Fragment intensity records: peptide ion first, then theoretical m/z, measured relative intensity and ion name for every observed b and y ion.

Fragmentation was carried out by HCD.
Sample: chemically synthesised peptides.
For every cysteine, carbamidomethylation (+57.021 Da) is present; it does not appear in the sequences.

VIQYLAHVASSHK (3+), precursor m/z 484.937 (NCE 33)
- 147.113 ... 7588 <y_1>
- 213.160 ... 5327 <b_2>
- 265.140 ... 572 <y_5^2>
- 284.172 ... 2915 <y_2>
- 341.218 ... 1261 <b_3>
- 371.204 ... 1313 <y_3>
- 383.204 ... 5312 <y_7^2>
- 418.722 ... 4089 <y_8^2>
- 458.236 ... 3699 <y_4>
- 475.264 ... 2939 <y_9^2>
- 529.273 ... 7207 <y_5>
- 556.796 ... 6196 <y_10^2>
- 617.366 ... 6606 <b_5>
- 620.825 ... 3567 <y_11^2>
- 628.341 ... 7510 <y_6>
- 677.367 ... 2537 <y_12^2>
- 765.400 ... 10000 <y_7>
- 825.462 ... 677 <b_7>
- 836.437 ... 8145 <y_8>
- 949.521 ... 5381 <y_9>
- 1112.585 ... 2764 <y_10>

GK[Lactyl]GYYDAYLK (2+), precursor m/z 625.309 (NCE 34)
- 147.113 ... 5195 <y_1>
- 258.145 ... 4634 <b_2>
- 260.197 ... 2207 <y_2>
- 315.166 ... 3257 <b_3>
- 423.260 ... 1746 <y_3>
- 494.297 ... 1797 <y_4>
- 609.324 ... 1621 <y_5>
- 772.388 ... 2129 <y_6>
- 935.451 ... 1482 <y_7>
- 992.472 ... 10000 <y_8>

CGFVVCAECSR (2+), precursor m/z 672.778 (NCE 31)
- 175.119 ... 10000 <y_1>
- 218.059 ... 1772 <b_2>
- 262.151 ... 1417 <y_2>
- 365.128 ... 5688 <b_3>
- 422.182 ... 1224 <y_3>
- 464.196 ... 1053 <b_4>
- 551.224 ... 1050 <y_4>
- 622.261 ... 1163 <y_5>
- 782.292 ... 2600 <y_6>
- 794.332 ... 209 <b_7>
- 881.360 ... 2371 <y_7>
- 980.429 ... 85 <y_8>
- 1127.497 ... 213 <y_9>
- 1184.519 ... 470 <y_10>

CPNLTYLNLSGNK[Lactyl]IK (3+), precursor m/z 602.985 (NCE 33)
- 147.113 ... 7686 <y_1>
- 260.197 ... 1519 <y_2>
- 460.313 ... 1169 <y_3>
- 574.356 ... 1506 <y_4>
- 631.377 ... 6484 <y_5>
- 718.409 ... 10000 <y_6>
- 718.411 ... 10000 <y_12^2>
- 831.493 ... 3806 <y_7>
- 945.536 ... 2030 <y_8>

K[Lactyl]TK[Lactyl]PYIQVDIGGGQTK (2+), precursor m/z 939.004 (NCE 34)
- 147.113 ... 2026 <y_1>
- 248.160 ... 848 <y_2>
- 302.171 ... 1912 <b_2>
- 433.241 ... 678 <y_4>
- 490.262 ... 1758 <y_5>
- 502.287 ... 4094 <b_3>
- 547.283 ... 5249 <y_6>
- 660.367 ... 4072 <y_7>
- 775.394 ... 4106 <y_8>
- 788.422 ... 1350 <y_14^2>
- 874.463 ... 2549 <y_9>
- 875.487 ... 923 <b_6>
- 1002.521 ... 3506 <y_10>
- 1003.546 ... 1892 <b_7>
- 1115.605 ... 2935 <y_11>
- 1278.669 ... 1329 <y_12>
- 1375.722 ... 10000 <y_13>

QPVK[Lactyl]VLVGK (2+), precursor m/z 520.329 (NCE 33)
- 147.113 ... 2197 <y_1>
- 204.134 ... 10000 <y_2>
- 226.119 ... 75 <b_2>
- 303.203 ... 4519 <y_3>
- 325.187 ... 2024 <b_3>
- 358.239 ... 613 <y_6^2>
- 407.773 ... 970 <y_7^2>
- 416.287 ... 4001 <y_4>
- 456.300 ... 713 <y_8^2>
- 515.355 ... 4109 <y_5>
- 624.372 ... 108 <b_5>
- 715.471 ... 3267 <y_6>
- 737.456 ... 140 <b_6>
- 814.540 ... 2108 <y_7>
- 893.545 ... 620 <b_8>
- 911.592 ... 217 <y_8>

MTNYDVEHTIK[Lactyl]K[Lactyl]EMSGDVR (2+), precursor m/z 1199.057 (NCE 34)
- 175.119 ... 2120 <y_1>
- 233.095 ... 941 <b_2>
- 274.187 ... 10000 <y_2>
- 533.268 ... 1126 <y_5>
- 625.229 ... 969 <b_5>
- 664.308 ... 724 <y_6>
- 993.467 ... 1086 <y_8>
- 1193.583 ... 1968 <y_9>
- 1306.667 ... 1272 <y_10>
- 1407.715 ... 1371 <y_11>
- 1544.774 ... 850 <y_12>

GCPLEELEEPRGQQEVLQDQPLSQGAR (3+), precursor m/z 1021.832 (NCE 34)
- 175.119 ... 2402 <y_1>
- 218.059 ... 3083 <b_2>
- 303.178 ... 1259 <y_3>
- 428.196 ... 1140 <b_4>
- 431.236 ... 700 <y_4>
- 518.268 ... 1648 <y_5>
- 557.239 ... 817 <b_5>
- 686.281 ... 802 <b_6>
- 728.405 ... 5928 <y_7>
- 856.464 ... 7773 <y_8>
- 971.490 ... 4233 <y_9>
- 1004.022 ... 10000 <y_18^2>
- 1068.543 ... 3066 <y_19^2>
- 1099.549 ... 3450 <y_10>
- 1133.065 ... 4312 <y_20^2>
- 1189.607 ... 4539 <y_21^2>
- 1212.633 ... 2981 <y_11>
- 1254.128 ... 4653 <y_22^2>
- 1311.702 ... 847 <y_12>
- 1318.649 ... 4795 <y_23^2>
- 1375.191 ... 1288 <y_24^2>
- 1409.669 ... 626 <b_25^2>
- 1423.718 ... 5151 <y_25^2>

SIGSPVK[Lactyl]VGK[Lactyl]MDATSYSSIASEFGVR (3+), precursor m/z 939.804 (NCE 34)
- 175.119 ... 4702 <y_1>
- 201.123 ... 2458 <b_2>
- 258.145 ... 3140 <b_3>
- 304.164 ... 792 <y_5^2>
- 331.209 ... 1243 <y_3>
- 345.177 ... 1519 <b_4>
- 478.277 ... 3269 <y_4>
- 541.298 ... 1831 <b_6>
- 607.320 ... 2362 <y_5>
- 694.352 ... 6367 <y_6>
- 741.414 ... 1541 <b_7>
- 765.389 ... 10000 <y_7>
- 840.483 ... 2399 <b_8>
- 878.473 ... 4722 <y_8>
- 897.504 ... 1237 <b_9>
- 965.505 ... 5942 <y_9>
- 1052.537 ... 8257 <y_10>
- 1097.620 ... 780 <b_10>
- 1215.600 ... 3411 <y_11>
- 1302.632 ... 2776 <y_12>
- 1403.680 ... 1332 <y_13>
- 1414.725 ... 759 <b_13>
- 1589.744 ... 935 <y_15>

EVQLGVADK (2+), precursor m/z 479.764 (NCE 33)
- 147.113 ... 7383 <y_1>
- 229.118 ... 1473 <b_2>
- 262.140 ... 5210 <y_2>
- 333.177 ... 6826 <y_3>
- 357.177 ... 568 <b_3>
- 415.243 ... 3875 <y_8^2>
- 432.245 ... 1523 <y_4>
- 489.267 ... 10000 <y_5>
- 602.351 ... 6172 <y_6>
- 730.409 ... 2517 <y_7>
- 829.478 ... 778 <y_8>

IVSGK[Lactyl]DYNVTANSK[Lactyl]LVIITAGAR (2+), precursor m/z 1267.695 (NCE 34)
- 175.119 ... 2089 <y_1>
- 213.160 ... 994 <b_2>
- 246.156 ... 487 <y_2>
- 300.192 ... 582 <b_3>
- 303.178 ... 1678 <y_3>
- 357.213 ... 214 <b_4>
- 374.215 ... 2023 <y_4>
- 475.262 ... 6274 <y_5>
- 557.329 ... 540 <b_5>
- 588.346 ... 4607 <y_6>
- 672.356 ... 912 <b_6>
- 701.430 ... 5142 <y_7>
- 800.499 ... 3037 <y_8>
- 835.420 ... 475 <b_7>
- 913.583 ... 2285 <y_9>
- 949.463 ... 909 <b_8>
- 1048.531 ... 1003 <b_9>
- 1113.699 ... 1632 <y_10>
- 1149.579 ... 470 <b_10>
- 1200.731 ... 2432 <y_11>
- 1314.774 ... 3862 <y_12>
- 1385.811 ... 4421 <y_13>
- 1421.691 ... 392 <b_13>
- 1486.859 ... 10000 <y_14>
- 1585.927 ... 2756 <y_15>
- 1699.970 ... 3149 <y_16>
- 1863.033 ... 749 <y_17>
- 1978.060 ... 1017 <y_18>

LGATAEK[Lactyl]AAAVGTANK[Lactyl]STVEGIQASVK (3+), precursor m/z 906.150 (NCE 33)
- 147.113 ... 8691 <y_1>
- 171.113 ... 2964 <b_2>
- 242.150 ... 1871 <b_3>
- 246.181 ... 987 <y_2>
- 343.198 ... 1173 <b_4>
- 372.200 ... 1055 <b_7^2>
- 414.235 ... 1295 <b_5>
- 607.325 ... 737 <b_13^2>
- 814.430 ... 1103 <b_8>
- 843.439 ... 624 <b_17^2>
- 885.468 ... 7554 <b_9>
- 930.525 ... 785 <y_9>
- 956.505 ... 10000 <b_10>
- 987.529 ... 743 <y_20^2>
- 1087.587 ... 2384 <y_21^2>
- 1187.627 ... 1142 <y_23^2>
- 1213.642 ... 5190 <b_13>

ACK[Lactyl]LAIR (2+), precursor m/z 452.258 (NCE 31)
- 175.119 ... 2625 <y_1>
- 236.666 ... 2 <y_4^2>
- 288.203 ... 1400 <y_2>
- 336.724 ... 888 <y_5^2>
- 359.240 ... 4333 <y_3>
- 472.324 ... 7471 <y_4>
- 545.275 ... 4 <b_4>
- 672.440 ... 10000 <y_5>